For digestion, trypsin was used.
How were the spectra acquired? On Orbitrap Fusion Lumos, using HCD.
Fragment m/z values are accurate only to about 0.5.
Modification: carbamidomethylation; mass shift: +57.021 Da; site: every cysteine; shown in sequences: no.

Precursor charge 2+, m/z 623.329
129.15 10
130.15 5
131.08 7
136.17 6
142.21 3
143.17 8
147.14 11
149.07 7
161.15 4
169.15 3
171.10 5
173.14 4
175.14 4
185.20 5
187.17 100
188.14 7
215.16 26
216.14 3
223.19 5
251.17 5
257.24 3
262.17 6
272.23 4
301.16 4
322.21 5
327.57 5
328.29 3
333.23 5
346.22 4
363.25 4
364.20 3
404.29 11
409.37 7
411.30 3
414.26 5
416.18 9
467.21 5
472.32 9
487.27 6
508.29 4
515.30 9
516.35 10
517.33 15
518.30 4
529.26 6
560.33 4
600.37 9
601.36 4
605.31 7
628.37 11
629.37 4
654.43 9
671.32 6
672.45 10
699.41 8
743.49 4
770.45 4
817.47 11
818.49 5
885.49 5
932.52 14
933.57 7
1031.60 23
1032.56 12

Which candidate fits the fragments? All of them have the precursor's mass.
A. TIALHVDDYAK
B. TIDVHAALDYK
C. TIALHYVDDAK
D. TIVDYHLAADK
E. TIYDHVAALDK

Selected: D, TIVDYHLAADK.

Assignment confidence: 0.99
Peak assignments: y1-H2O = 129.15, immonium Y = 136.17, y1 = 147.14, a2 = 187.17, b2 = 215.16, y2 = 262.17, y3 = 333.23, y4 = 404.29, y7^2 = 409.37, b4-H2O = 411.30, y9^2 = 516.35, y5 = 517.33, y5+i = 518.30, y6 = 654.43, y7 = 817.47, y7+i = 818.49, a8 = 885.49, y8 = 932.52, y8+i = 933.57, y9 = 1031.60, y9+i = 1032.56